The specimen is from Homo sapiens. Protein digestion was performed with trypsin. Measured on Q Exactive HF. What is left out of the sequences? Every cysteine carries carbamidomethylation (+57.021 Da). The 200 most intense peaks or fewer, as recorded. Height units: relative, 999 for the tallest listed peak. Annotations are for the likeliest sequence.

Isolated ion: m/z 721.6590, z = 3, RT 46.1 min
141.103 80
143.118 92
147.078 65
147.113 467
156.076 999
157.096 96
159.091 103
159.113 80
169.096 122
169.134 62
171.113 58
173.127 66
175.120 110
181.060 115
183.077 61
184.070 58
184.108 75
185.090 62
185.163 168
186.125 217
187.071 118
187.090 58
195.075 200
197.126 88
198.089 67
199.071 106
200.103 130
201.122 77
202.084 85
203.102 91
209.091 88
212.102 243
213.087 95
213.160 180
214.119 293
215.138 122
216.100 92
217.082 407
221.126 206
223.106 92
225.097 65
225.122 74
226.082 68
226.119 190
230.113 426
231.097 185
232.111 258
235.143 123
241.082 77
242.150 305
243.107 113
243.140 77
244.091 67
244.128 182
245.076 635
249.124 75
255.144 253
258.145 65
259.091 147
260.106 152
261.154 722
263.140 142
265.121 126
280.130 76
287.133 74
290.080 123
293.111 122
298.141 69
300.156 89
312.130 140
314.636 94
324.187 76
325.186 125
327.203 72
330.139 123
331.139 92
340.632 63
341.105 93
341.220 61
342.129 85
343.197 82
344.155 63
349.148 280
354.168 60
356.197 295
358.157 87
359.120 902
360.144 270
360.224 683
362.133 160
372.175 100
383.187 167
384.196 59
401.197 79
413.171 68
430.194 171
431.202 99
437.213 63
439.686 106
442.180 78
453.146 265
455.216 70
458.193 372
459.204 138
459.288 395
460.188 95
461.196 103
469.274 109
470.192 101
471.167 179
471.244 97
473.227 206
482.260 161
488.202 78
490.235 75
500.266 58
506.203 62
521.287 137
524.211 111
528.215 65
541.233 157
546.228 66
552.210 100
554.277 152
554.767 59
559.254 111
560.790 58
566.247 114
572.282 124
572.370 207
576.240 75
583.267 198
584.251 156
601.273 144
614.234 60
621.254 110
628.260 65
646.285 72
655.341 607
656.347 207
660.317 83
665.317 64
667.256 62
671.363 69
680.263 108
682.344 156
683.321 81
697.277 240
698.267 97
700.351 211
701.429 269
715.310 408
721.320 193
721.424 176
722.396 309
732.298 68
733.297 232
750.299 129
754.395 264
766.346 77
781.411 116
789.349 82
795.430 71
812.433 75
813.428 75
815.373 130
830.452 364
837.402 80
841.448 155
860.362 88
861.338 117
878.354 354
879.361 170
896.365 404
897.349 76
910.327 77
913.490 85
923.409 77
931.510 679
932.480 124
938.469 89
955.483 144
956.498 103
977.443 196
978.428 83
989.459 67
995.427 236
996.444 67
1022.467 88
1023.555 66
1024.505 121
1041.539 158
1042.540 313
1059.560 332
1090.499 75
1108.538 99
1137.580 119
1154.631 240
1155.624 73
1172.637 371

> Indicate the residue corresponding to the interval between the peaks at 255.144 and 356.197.
The gap is 101.053, which matches threonine (T), residue mass 101.048.

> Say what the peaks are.
ion	m/z
y1	156.076
y2	255.144
y3	356.197
y4	469.274
y4++	235.143
y6	655.341
y7	754.395
y8	841.448
y9	955.483
y18+++	683.321
b2	245.076
b3	359.120
b4	458.193
b5	621.254
b6	750.299
b7	910.327
y9-NH3	938.469
b3-H2O	341.105
a2	217.082
a4	430.194
internal SVG-H2O	226.119
internal SVG	244.128
internal GEI	300.156
internal QNS-H2O	312.130
internal QNS	330.139
internal YEC	453.146
internal CVAQ	459.204
internal ECVA	460.188
internal VYEC	552.210
a4 isotope	431.202
y6 isotope	656.347

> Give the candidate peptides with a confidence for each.
DENVYECVAQNSVGEITVH
Probability correct: 0.99